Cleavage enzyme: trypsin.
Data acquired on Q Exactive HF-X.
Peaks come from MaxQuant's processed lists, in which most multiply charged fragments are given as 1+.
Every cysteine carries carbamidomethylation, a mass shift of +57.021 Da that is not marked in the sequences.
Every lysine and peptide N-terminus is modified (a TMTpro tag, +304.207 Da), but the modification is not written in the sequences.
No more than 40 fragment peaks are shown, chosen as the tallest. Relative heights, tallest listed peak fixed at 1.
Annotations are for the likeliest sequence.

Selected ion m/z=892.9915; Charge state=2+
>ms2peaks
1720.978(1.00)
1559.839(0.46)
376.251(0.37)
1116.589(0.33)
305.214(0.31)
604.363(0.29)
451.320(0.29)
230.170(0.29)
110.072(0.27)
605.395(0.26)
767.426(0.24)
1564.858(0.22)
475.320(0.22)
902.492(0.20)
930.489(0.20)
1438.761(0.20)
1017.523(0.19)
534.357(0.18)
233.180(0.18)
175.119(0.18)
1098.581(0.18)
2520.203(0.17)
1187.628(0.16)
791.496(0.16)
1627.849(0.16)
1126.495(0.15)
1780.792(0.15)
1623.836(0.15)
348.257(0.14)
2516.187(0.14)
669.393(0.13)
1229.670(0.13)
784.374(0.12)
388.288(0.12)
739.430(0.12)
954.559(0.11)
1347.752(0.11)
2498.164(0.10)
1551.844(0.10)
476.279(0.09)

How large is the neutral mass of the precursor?
That works out to 1783.968 Da: (m/z − 1.00728) × 2.

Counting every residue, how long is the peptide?
Residues: 10.

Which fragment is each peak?
* 305.214 = intact tag
* 348.257 = a1
* 376.251 = b1
* 451.320 = y1
* 475.320 = b2
* 534.357 = y2-CH4SO
* 604.363 = b3
* 605.395 = y3-CH4SO
* 669.393 = y3
* 739.430 = a4
* 767.426 = b4
* 791.496 = y5-CH4SO
* 902.492 = a5
* 930.489 = b5
* 954.559 = y6-CH4SO
* 1017.523 = b6
* 1098.581 = b7-H2O
* 1116.589 = b7
* 1187.628 = b8

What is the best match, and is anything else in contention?
AVEYYSVAM[+15.9949]K
Probability: 99%

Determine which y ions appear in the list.
y1 and y3.

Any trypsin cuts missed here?
Missed sites: 0.

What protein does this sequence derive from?
Constitutive coactivator of PPAR-gamma-like protein 2 isoform X1 (FAM120C, A0A9F2KU11), residues 367 to 376.

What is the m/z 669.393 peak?
The ion y3 gives the peak at m/z 669.393; it corresponds to the last 3 residues (AMK), charge 1+.